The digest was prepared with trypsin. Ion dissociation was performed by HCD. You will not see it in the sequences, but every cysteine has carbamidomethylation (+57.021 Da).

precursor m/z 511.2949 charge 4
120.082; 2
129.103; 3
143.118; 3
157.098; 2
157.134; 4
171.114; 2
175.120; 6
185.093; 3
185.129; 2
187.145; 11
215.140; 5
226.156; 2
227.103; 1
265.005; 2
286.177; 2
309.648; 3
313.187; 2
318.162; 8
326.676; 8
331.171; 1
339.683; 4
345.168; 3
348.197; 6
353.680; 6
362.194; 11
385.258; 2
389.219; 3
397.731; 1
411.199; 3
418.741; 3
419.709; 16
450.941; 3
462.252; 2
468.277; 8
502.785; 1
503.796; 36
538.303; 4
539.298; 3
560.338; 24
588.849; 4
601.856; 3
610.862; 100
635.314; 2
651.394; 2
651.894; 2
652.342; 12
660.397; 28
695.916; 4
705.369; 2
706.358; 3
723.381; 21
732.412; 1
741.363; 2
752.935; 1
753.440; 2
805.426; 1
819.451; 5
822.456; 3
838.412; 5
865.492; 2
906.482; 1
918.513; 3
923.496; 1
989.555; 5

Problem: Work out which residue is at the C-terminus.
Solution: R, that is, arginine.

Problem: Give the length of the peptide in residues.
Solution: 19 residues.

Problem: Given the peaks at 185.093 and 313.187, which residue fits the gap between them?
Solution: It works out to 128.094, which fits lysine (K) (residue mass 128.095).

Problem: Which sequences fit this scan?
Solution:
- SPKPQNAVTIAVSSRALFR (99%)

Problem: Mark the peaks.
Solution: F immonium 120.082 | internal-AV-28 143.118 | b3^2 157.098 | internal-IA-28 157.134 | internal-AV 171.114 | y1 175.120 | b2 185.093 | internal-IA 185.129 | internal-TI-28 187.145 | internal-TI 215.140 | internal-PK 226.156 | internal-TIA 286.177 | b3 313.187 | b6-17^2 318.162 | b6^2 326.676 | b7-17^2 353.680 | b7^2 362.194 | internal-PQNA 411.199 | y7^2 418.741 | b9^2 462.252 | y8^2 468.277 | y9^2 503.796 | b5 538.303 | y10^2 560.338 | y11-18^2 601.856 | y11^2 610.862 | b6-17 635.314 | y12-18^2 651.394 | y12-18^2 13C 651.894 | b6 652.342 | y12^2 660.397 | y13^2 695.916 | b7-18 705.369 | b7-17 706.358 | b7 723.381 | y6-17 732.412 | y14^2 752.935 | y14^2 13C 753.440 | b8-17 805.426 | y7-17 819.451 | b8 822.456 | y16^2 865.492 | y8-17 918.513 | b9 923.496 | y9-17 989.555